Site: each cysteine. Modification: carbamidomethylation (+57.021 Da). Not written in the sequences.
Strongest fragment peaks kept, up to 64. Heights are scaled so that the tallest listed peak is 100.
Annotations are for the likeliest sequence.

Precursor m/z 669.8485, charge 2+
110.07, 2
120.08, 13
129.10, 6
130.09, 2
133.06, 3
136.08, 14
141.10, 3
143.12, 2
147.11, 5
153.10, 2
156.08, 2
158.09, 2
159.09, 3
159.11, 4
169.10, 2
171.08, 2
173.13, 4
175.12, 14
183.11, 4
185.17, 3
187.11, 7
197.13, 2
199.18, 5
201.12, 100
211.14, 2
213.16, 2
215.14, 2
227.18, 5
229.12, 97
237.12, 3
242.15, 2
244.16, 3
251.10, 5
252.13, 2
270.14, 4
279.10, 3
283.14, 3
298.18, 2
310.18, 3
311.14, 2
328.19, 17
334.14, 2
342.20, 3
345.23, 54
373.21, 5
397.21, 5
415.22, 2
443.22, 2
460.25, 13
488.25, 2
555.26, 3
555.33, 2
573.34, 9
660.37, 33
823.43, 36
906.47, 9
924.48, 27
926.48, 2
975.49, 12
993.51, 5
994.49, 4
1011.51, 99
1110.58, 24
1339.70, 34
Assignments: 175.12 is y1, 345.23 is y3, 460.25 is y4, 573.34 is y5, 660.37 is y6, 823.43 is y7, 924.48 is y8, 1011.51 is y9, 1110.58 is y10, 229.12 is b2, 328.19 is b3, 415.22 is b4, 158.09 is y1-17, 443.22 is y4-17, 555.33 is y5-18, 906.47 is y8-18, 993.51 is y9-18, 310.18 is b3-18, 397.21 is b4-18, 201.12 is a2, 159.11 is int. VS-28, 169.10 is int. VS-18, 185.17 is int. LV-28, 187.11 is int. VS, 213.16 is int. LV, 251.10 is int. YS, 136.08 is imm(Y)
Sequences that fit:
* DLVSTYSIDGLR - confident, 99%
Mods: none; Molecular formula: C58H95N15O21; Calculated mass: 1337.6827 Da; Precursor mass error: -0.2 ppm; Share of listed intensity explained: 79%; Bond coverage: 9 of 11; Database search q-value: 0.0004; Protein: alpha-amylase (SMACR_03618, A0A8S9A1M9); Precursor neutral mass: 1337.682 Da; Residues the ladder does not order: D1-L2, G10-L11

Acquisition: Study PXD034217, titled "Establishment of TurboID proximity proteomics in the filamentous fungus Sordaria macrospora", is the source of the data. The sample comes from Sordaria macrospora. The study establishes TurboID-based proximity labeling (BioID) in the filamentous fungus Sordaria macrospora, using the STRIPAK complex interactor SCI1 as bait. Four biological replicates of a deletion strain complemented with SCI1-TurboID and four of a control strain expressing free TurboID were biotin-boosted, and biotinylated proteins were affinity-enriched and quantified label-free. The sample: material: mycelium; medium: Sordaria Westergaard's medium with 50 nM biotin and 40 mg/L arginine; time: 4 days growth; treatment: biotin boost 10 µM, 30 min; extract: biotin affinity purification (Strep-Tactin). Protease used: trypsin. Instrument of acquisition: Q Exactive HF. The software merged each recognised isotope cluster into one peak at charge 1.